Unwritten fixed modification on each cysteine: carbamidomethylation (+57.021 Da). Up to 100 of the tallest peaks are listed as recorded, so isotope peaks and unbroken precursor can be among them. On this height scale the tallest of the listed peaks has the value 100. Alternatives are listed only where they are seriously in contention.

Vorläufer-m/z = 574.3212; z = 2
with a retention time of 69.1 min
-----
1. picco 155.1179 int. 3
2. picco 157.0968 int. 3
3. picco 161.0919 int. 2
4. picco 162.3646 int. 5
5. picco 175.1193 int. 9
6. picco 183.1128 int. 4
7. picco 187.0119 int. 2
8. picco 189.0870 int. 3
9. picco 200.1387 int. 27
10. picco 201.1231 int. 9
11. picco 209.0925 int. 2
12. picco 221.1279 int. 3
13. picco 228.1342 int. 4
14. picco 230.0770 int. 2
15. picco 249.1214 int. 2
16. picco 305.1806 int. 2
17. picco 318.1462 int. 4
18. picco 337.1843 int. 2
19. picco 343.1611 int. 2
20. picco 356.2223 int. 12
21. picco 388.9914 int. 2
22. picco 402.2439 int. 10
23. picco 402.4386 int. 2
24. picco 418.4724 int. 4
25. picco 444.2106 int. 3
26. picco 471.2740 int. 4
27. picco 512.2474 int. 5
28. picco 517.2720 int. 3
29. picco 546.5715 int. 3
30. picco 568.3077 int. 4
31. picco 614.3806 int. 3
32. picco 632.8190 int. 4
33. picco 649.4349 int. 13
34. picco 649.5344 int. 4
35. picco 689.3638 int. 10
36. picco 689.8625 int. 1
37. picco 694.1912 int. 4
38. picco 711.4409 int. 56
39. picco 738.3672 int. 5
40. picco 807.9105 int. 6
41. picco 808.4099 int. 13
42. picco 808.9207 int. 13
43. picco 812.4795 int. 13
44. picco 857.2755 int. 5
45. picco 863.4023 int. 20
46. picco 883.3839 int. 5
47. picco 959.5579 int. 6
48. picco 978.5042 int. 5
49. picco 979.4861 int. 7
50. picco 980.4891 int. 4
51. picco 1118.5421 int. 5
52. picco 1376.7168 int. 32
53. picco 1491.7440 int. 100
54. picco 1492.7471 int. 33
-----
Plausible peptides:
1. STFTPPVLSAK | high
Mods: none; Explained intensity: 28%; Cleavages seen: 5 of 10; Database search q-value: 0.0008; Observed mass: 1146.628 Da
Labelled peaks: y(7)+ = 711.4409; y(2)-H2O+ = 200.1387; y(8)+ = 812.4795; y(7)++ = 356.2223; y(2)-NH3+ = 201.1231; y(9)+ = 959.5579; b(3)-H2O+ = 318.1462; y(9)-H2O++ = 471.2740; y(6)+ = 614.3806; b(2)+ = 189.0870; y(3)+ = 305.1806; a(2)+ = 161.0919

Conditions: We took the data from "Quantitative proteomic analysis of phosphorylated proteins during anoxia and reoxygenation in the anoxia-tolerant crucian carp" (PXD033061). Species sampled: Carassius carassius. Experimental condition: material: brain; extract: phosphopeptides (TiO2 enrichment). For digestion, trypsin was used. Data were collected on Q Exactive.